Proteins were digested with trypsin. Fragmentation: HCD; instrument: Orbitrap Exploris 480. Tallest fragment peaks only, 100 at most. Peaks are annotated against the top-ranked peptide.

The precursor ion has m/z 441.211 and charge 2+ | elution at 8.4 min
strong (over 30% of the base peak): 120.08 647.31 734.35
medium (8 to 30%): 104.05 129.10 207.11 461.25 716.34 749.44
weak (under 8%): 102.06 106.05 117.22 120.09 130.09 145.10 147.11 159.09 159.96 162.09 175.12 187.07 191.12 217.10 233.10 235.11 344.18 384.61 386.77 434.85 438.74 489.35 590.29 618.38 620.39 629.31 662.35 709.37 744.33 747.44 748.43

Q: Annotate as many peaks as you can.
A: y1 +R 175.12; y4 +SQA 461.25; y5 +E 590.29; y6 +G 647.31; y7 +S 734.35; b2 +FS 235.11; y6-H2O 629.31; y7-H2O 716.34; b2-H2O 217.10; a2 207.11; int GE 187.07; immonium E 102.06; immonium F 120.08

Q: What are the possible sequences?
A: FSGESQAR - high, 99%

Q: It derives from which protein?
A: Rubrerythrin (C3Y92_16245, A0A4P6HN74, Solidesulfovibrio carbinolicus), residues 17 to 24.

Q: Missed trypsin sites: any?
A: It has none.

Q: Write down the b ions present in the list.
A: b2.

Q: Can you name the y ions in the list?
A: y1, y4, y5, y6 and y7.